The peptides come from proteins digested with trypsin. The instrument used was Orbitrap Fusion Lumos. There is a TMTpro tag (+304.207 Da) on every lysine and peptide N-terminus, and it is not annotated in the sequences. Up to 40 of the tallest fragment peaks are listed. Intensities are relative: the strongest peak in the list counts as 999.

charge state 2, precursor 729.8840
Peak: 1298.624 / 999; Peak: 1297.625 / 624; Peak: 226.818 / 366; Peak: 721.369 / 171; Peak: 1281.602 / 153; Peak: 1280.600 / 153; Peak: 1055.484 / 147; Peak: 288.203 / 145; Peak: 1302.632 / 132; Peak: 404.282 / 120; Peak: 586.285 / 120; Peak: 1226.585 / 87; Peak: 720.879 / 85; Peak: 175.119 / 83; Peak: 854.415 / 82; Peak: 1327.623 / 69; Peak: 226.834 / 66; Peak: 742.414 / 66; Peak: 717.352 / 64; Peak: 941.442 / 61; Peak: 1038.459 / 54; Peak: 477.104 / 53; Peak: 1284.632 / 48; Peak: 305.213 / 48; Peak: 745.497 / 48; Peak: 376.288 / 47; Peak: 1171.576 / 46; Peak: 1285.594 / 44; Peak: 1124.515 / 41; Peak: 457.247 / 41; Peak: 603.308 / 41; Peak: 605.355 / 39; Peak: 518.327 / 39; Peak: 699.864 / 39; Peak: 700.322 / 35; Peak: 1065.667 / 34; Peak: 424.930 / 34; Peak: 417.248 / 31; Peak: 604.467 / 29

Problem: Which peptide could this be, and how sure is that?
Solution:
- VNSHNGEELR	0.99

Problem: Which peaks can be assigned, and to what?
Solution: 175.119 is y1 | 288.203 is y2 | 305.213 is whole tag | 376.288 is a1 | 404.282 is b1 | 417.248 is y3 | 457.247 is b6^2+ | 518.327 is b2 | 586.285 is b8^2+ | 603.308 is y5 | 605.355 is b3 | 700.322 is y6-17 | 717.352 is y6 | 720.879 is precursor-18^2+ | 721.369 is precursor-17^2+ | 742.414 is b4 | 854.415 is y7 | 941.442 is y8 | 1038.459 is y9-17 | 1055.484 is y9 | 1171.576 is b8 | 1284.632 is b9